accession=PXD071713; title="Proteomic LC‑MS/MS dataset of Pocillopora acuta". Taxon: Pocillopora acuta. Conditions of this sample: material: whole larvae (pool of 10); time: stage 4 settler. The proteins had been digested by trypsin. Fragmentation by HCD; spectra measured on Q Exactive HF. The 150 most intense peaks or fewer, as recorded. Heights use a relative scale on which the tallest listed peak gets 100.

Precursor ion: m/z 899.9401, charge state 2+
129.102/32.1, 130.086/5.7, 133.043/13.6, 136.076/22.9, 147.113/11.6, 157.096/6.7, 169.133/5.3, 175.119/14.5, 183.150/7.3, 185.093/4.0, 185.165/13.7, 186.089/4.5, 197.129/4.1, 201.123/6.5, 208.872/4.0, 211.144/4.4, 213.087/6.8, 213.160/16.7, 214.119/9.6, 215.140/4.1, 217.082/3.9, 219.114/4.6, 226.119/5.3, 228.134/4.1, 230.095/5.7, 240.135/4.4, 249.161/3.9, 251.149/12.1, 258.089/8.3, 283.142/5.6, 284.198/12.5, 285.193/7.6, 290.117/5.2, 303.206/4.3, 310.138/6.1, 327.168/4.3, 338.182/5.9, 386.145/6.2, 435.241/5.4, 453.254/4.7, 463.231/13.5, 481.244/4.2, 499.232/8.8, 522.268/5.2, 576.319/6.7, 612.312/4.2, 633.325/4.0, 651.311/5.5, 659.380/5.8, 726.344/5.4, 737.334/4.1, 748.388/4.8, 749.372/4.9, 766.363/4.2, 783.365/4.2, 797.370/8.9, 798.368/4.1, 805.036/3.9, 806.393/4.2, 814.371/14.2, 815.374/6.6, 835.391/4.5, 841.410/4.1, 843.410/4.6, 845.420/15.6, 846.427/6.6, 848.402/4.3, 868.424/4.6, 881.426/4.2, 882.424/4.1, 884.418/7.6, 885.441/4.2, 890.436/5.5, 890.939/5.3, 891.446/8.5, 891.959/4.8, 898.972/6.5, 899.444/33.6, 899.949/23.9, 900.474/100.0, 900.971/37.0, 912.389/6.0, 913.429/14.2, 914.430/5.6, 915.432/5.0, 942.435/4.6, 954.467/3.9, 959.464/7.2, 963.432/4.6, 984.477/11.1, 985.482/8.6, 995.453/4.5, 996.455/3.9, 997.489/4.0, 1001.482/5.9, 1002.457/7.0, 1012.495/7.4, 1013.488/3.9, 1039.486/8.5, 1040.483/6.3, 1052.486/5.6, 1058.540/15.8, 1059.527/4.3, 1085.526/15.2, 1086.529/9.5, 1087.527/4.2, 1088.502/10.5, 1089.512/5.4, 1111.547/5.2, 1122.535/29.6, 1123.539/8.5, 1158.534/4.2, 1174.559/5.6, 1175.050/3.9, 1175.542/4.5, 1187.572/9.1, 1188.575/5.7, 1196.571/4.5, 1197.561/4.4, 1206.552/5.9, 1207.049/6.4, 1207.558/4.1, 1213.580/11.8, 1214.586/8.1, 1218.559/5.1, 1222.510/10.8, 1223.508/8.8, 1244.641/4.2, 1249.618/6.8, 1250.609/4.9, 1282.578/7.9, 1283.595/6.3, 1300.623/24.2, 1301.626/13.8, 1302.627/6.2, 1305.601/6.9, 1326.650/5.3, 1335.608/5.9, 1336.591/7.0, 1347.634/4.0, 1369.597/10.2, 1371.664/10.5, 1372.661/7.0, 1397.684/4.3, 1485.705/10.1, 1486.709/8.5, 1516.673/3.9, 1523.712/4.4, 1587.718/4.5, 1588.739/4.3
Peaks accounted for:
m/z 129.10: y1-18
m/z 899.95: p(2+)
m/z 845.42: y8
m/z 133.04: imm(C(cam))
m/z 147.11: y1
m/z 1088.50: y10
m/z 1187.57: y11
m/z 499.23: b4
m/z 285.19: y3-18
m/z 183.15: a2
m/z 959.46: y9
m/z 576.32: y5
m/z 846.43: y8 M+1
m/z 1206.55: b11-17
m/z 130.09: y1-17
m/z 1188.58: y11 M+1
m/z 1089.51: y10 M+1
m/z 942.44: y9-17
m/z 843.41: y15(2+)
m/z 211.14: b2
m/z 303.21: y3
m/z 612.31: b5
m/z 1207.56: b11-17 M+1
m/z 954.47: b8
Likeliest peptide: LPC[Carbamidomethyl]QLVENPGDC[Carbamidomethyl]IGVK
Match confidence: 90%
Could also be: none close
Mass error: -5.4 ppm; Share of listed intensity explained: 17%; Bonds covered: 10 of 15; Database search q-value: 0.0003; From protein: Uncharacterized protein (pdam_00016344, A0A3M6TU27); Position in protein: 87-102; Neutral mass: 1797.866 Da; Order taken from the database: C3-Q4, P9-D11, C12-I13, G14-V15
Probable co-eluting peptide: VGGVNASQTAVYEEFAR, 2+, precursor 899.44. Ions: b2 157.10, y1 175.12, b3 214.12, y4 522.27, y5 651.31, y6 814.37, b10 885.44, y8 984.48, y9 1085.53, y10 1213.58, y11 1300.62, y12 1371.66, y13 1485.71